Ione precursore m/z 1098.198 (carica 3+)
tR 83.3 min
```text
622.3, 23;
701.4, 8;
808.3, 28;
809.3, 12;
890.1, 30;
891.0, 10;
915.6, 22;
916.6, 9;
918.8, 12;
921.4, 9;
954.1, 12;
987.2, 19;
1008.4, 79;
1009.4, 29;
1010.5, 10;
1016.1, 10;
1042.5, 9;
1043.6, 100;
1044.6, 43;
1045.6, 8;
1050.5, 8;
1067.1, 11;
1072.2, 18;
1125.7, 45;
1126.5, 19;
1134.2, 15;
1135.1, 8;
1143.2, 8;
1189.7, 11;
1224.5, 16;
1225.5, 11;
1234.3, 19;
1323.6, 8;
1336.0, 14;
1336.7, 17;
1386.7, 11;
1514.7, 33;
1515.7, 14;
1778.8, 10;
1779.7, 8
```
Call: [TMTpro]-GPEITLQPDMQPTEQESVSLWC[Carbamidomethyl]TADR 90%
Calculated mass: 3291.5712 Da
Explained intensity: 77%
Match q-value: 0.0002
Protein match: Vascular endothelial growth factor receptor 2 (KDR, P35968)
Location: 550-575
Species: Homo sapiens
Measured neutral mass: 3291.572 Da
Residues the ladder does not order: G1-I4, T5-L6, P8-M10, P12-Q15, S17-V18, C22-R26
Peak labels:
y5	622.3
y6	808.3
y7	921.4
y8	1008.4
y11	1323.6
y15	1778.8
y15(2+)	890.1
y16(2+)	954.1
y19(2+)	1125.7
y20(2+)	1189.7
b4	701.4
b6	915.6
b7	1043.6
b10	1386.7
b11	1514.7
b16(2+)	1050.5
b18(2+)	1143.2
b21(2+)	1336.0
b18-H2O(2+)	1134.2
b20-H2O(2+)	1234.3
y6+i	809.3
b6+i	916.6
y8+i	1009.4
b7+i	1044.6
b11+i	1515.7
y15+i	1779.7

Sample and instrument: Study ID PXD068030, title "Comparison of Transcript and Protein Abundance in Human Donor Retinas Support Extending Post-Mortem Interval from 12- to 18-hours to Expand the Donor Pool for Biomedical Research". organism=Homo sapiens. Sample conditions: material: retina (macular punch inferior to fovea); mixed in multiplex: post-mortem interval 12 h and 18 h, 7 donors; fraction: high pH fraction 21% acetonitrile. The sample was digested using trypsin. Instrument: Orbitrap Eclipse (fragmentation by CID). MS2 resolution: low (0.5 m/z tolerance).